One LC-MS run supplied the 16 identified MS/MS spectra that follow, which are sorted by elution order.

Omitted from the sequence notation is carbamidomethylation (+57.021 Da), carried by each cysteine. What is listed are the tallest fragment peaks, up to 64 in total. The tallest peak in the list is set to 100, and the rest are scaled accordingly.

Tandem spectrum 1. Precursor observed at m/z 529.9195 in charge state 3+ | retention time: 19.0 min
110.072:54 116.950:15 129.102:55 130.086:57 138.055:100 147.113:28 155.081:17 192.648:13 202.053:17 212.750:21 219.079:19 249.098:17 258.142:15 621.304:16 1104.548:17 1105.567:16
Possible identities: {"AM(ox)QHEVEDRLSEK": 0.90}
Fragment ions: y1-NH3 = 130.086; y1-H2O = 129.102; imm H = 110.072; y1 = 147.113; b2 = 219.079; b2-CH4SO = 155.081; y9 = 1104.548; y10²⁺ = 621.304; y2-H2O = 258.142

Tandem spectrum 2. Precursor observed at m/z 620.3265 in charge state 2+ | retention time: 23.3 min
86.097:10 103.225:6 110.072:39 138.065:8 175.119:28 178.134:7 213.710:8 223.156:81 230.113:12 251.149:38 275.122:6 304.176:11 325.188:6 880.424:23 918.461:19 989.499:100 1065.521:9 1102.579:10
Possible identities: {"HIAGGVGVGESTR": 0.90}
Fragment ions: y11 = 989.499; a2 = 223.156; imm H = 110.072; b2 = 251.149; y1 = 175.119; y10 = 918.461; b3-H2O = 304.176; imm L/I = 86.097; y12 = 1102.579; b12 = 1065.521

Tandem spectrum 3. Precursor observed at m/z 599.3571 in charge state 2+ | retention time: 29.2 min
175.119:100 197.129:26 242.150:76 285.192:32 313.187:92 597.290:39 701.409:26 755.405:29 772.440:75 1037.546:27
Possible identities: {"LGAAIAATTPRR": 0.90}
Fragment ions: y1 = 175.119; b4 = 313.187; b3 = 242.150; y7 = 772.440; a4 = 285.192; y6 = 701.409

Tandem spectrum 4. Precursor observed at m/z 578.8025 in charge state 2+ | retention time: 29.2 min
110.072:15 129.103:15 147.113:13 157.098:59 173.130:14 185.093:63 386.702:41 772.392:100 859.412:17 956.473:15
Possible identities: {"LSPSPDTVGQR": 0.90}
Fragment ions: y7 = 772.392; int(SP) = 185.093; int(VG) = 157.098; y7²⁺ = 386.702; y8 = 859.412; y9 = 956.473; int(VG-CO) = 129.103; a2 = 173.130

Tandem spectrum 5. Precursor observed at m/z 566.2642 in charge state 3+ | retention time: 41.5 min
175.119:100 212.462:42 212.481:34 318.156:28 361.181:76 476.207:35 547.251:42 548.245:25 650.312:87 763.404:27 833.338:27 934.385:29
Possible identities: {"KGSYDVLTGNDADADR": 0.90}
Fragment ions: y1 = 175.119; b6 = 650.312; y3 = 361.181; y5 = 547.251; y4 = 476.207; y9 = 934.385; b7 = 763.404; y8 = 833.338

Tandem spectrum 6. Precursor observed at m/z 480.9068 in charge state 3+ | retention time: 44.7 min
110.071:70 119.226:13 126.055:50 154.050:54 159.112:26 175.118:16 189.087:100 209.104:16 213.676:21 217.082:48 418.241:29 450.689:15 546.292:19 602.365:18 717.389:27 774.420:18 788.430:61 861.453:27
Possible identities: {"SELDAHADALTAAR": 0.90}
Fragment ions: a2 = 189.087; imm H = 110.071; y8 = 788.430; b2 = 217.082; y4 = 418.241; y7 = 717.389; y6 = 602.365; y1 = 175.118; int(AH) = 209.104

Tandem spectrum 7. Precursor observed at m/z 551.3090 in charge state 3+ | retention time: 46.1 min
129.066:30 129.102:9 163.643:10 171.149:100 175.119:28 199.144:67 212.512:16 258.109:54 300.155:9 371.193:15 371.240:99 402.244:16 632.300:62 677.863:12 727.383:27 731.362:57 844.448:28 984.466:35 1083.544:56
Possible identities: {"VVVSAGGTREPIDPVR": 0.90}
Fragment ions: a2 = 171.149; y3 = 371.240; b2 = 199.144; int(AG) = 129.066; y1 = 175.119; y13²⁺ = 677.863

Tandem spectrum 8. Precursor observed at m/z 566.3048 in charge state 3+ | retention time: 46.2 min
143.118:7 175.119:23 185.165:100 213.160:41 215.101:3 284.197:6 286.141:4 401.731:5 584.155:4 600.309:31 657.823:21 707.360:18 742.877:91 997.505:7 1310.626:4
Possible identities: {"VIAVDANPDRGTLAER": 0.90}
Fragment ions: a2 = 185.165; y14²⁺ = 742.877; b2 = 213.160; y11²⁺ = 600.309; y1 = 175.119; y12²⁺ = 657.823; y13²⁺ = 707.360; y9-NH3 = 997.505; b3 = 284.197; y7²⁺ = 401.731; int(AVD) = 286.141; int(VD) = 215.101

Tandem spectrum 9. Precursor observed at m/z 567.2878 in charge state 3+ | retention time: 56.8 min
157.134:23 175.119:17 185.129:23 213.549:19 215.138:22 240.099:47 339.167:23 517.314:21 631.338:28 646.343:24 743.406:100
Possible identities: {"AIIEESQDAPEGTLAR": 0.90}
Fragment ions: y7 = 743.406; a2 = 157.134; b2 = 185.129; int(TL) = 215.138; y5 = 517.314; y1 = 175.119

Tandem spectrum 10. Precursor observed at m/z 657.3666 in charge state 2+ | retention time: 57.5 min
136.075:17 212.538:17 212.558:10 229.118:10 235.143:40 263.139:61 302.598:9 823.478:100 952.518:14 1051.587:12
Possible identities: {"YVVEPAPGIAAAR": 0.90}
Fragment ions: y9 = 823.478; b2 = 263.139; a2 = 235.143; imm Y = 136.075; y10 = 952.518; y11 = 1051.587; int(VE) = 229.118

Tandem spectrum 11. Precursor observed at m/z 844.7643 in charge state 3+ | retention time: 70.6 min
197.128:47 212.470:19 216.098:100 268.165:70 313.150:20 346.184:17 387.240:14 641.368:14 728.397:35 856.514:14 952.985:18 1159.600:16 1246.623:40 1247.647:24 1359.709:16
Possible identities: {"TNPVAFGEASQALSTSDKSPVVNGR": 0.90}
Fragment ions: b2 = 216.098; int(PVA) = 268.165; int(PV) = 197.128; y12 = 1246.623; y7 = 728.397; b3 = 313.150; y3 = 346.184; y13 = 1359.709; y11 = 1159.600; y6 = 641.368; y8 = 856.514

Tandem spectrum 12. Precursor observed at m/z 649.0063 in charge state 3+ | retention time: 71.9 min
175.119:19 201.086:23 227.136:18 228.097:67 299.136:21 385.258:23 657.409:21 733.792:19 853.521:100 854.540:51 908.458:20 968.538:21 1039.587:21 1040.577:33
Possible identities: {"ASSALAEFEADPVSGKPIR": 0.90}
Fragment ions: y8 = 853.521; b3-H2O = 228.097; y3 = 385.258; int(AE) = 201.086; y6 = 657.409; b4-H2O = 299.136; y9 = 968.538; y10 = 1039.587; y1 = 175.119

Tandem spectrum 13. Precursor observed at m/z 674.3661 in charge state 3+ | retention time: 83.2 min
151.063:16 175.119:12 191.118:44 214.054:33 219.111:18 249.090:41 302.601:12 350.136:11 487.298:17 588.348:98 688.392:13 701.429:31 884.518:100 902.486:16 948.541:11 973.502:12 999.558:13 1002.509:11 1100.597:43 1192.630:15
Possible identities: {"FAYTRPIVAGDELTAQLR": 0.90}
Fragment ions: y5 = 588.348; a2 = 191.118; y6 = 701.429; b2 = 219.111; y4 = 487.298; y1 = 175.119; b8 = 948.541; y9 = 1002.509

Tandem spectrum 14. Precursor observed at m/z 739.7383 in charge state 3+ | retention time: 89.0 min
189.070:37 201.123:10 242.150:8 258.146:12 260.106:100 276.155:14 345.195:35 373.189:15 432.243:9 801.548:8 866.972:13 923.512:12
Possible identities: {"MGAIISYEPNRVIVIEGVEK": 0.90}
Fragment ions: b3 = 260.106; b2 = 189.070; a4 = 345.195; b4 = 373.189; y2 = 276.155; y2-H2O = 258.146; int(IS) = 201.123; y4 = 432.243; int(GAI) = 242.150

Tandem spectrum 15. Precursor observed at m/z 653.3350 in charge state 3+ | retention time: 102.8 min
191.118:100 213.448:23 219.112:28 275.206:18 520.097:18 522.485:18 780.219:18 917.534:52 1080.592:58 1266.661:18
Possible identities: {"AFVDASTWYAELVTEKK": 0.90}
Fragment ions: a2 = 191.118; y9 = 1080.592; y8 = 917.534; b2 = 219.112; y10 = 1266.661; y2 = 275.206

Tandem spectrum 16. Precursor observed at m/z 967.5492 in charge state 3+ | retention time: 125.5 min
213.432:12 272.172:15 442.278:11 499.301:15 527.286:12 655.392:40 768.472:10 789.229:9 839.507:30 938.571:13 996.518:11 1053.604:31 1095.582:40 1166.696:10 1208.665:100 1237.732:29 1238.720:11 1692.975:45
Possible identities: {"LGSDERAPVAVIPTGSIALDVALGVGGLPR": 0.90}
Fragment ions: b12 = 1208.665; y18 = 1692.975; b11 = 1095.582; y7 = 655.392; y11 = 1053.604; y9 = 839.507; y13 = 1237.732; y5 = 499.301; y2 = 272.172; y10 = 938.571; int(PTGSIA) = 527.286; b10 = 996.518; y4 = 442.278; y8 = 768.472; y12 = 1166.696

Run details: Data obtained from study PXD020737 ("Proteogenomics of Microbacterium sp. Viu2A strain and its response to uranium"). Sampled organism(s): Microbacterium sp. Shotgun proteomics of the bacterium Microbacterium sp. Viu2A exposed to 10 µM uranyl nitrate versus an unexposed control. Cells were sampled 30 min, 4 h and 24 h after exposure, and proteins were identified against a database derived from the strain's complete genome. Proteins separated briefly by SDS-PAGE, excised as polyacrylamide bands, trypsin-digested; peptides analysed by nanoLC-MS/MS on a Q Exactive HF with a 180-min gradient. Recorded for this sample: strain: Viu2A. The proteins were cleaved with trypsin. Spectra were acquired on Q Exactive HF.